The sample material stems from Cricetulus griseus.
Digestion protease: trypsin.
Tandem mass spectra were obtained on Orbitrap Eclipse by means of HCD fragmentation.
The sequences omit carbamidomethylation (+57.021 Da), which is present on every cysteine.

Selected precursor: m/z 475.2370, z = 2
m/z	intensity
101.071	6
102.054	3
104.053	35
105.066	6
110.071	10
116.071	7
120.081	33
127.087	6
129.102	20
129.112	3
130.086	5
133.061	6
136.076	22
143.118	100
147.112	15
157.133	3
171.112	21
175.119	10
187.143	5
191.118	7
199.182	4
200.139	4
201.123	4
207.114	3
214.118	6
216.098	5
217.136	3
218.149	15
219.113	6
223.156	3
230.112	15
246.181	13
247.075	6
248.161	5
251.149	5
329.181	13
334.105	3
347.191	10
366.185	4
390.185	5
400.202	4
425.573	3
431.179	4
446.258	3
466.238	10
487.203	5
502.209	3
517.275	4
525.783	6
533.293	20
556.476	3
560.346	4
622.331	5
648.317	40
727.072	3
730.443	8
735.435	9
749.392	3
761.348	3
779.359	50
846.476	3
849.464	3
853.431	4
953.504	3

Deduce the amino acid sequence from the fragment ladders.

The neutral mass is 948.459 Da for the 2+ precursor at m/z 475.2370.

y series, C-terminal end first, starting from the mass of water plus a proton (19.018):
y1 147.112: +128.094 = K
y2 218.149: +71.037 = A
y3 347.191: +129.042 = E
y4 446.258: +99.067 = V
y5 533.293: +87.035 = S
y6 648.317: +115.024 = D
y7 779.359: +131.042 = M
From the end of the y ladder to the whole peptide (MH+): 170.11 = tentatively A + V, or G + L/I, order unknown

That gives {170.11}MDSVEAK; these steps do not settle the rest.

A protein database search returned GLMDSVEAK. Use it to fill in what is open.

GL weighs 170.106, for the gap of 170.11.
Whole peptide: calculated 948.459 Da, measured 948.459.

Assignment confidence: confident, 99%
Fragment annotation: 147.11 -> y1; 218.15 -> y2; 347.19 -> y3; 446.26 -> y4; 533.29 -> y5; 648.32 -> y6; 779.36 -> y7; 390.19 -> y7²⁺; 171.11 -> b2; 129.10 -> y1-H2O; 130.09 -> y1-NH3; 200.14 -> y2-H2O; 201.12 -> y2-NH3; 329.18 -> y3-H2O; 761.35 -> y7-H2O; 143.12 -> a2; 247.08 -> int(MD); 334.11 -> int(MDS); 431.18 -> int(DSVE); 102.05 -> imm(E); 104.05 -> imm(M)